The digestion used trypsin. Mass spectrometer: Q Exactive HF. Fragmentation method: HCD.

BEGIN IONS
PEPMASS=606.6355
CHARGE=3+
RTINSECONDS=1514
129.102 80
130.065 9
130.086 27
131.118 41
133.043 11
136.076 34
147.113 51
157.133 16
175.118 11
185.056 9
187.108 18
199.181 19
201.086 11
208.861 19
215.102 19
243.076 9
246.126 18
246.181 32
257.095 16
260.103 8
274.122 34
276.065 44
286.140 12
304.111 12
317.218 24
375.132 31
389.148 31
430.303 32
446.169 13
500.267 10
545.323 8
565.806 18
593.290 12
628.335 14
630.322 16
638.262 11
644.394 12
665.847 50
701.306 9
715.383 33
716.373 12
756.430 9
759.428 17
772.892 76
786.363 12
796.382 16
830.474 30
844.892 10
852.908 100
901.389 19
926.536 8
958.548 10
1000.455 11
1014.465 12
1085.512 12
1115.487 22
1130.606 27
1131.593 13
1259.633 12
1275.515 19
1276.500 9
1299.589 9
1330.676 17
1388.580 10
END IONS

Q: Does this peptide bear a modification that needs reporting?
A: Yes, carbamidomethylation on C2.

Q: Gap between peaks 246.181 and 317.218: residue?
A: The gap is 71.037, which matches alanine (A), residue mass 71.037.

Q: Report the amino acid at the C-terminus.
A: Lysine (K)

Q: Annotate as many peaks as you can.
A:
- 147.113: y1
- 246.181: y2
- 317.218: y3
- 430.303: y4
- 545.323: y5
- 644.394: y6
- 759.428: y7
- 958.548: y9
- 1130.606: y11
- 565.806: y11++
- 1259.633: y12
- 630.322: y12++
- 1330.676: y13
- 665.847: y13++
- 715.383: y14++
- 772.892: y15++
- 852.908: y16++
- 274.122: b2
- 389.148: b3
- 129.102: y1-H2O
- 130.086: y1-NH3
- 246.126: a2
- 187.108: internal DV-CO
- 201.086: internal AE
- 215.102: internal DV
- 276.065: internal C[+57.0215]D
- 286.140: internal DVA
- 375.132: internal C[+57.0215]DV
- 446.169: internal C[+57.0215]DVA
- 133.043: Imm-C(cam)

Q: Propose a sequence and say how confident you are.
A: IC[+57.0215]DVAEGDKADVDIAVK, probability 99%

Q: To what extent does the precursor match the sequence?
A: The calculated m/z equals 606.6365; accordingly, the error equals -1.7 ppm.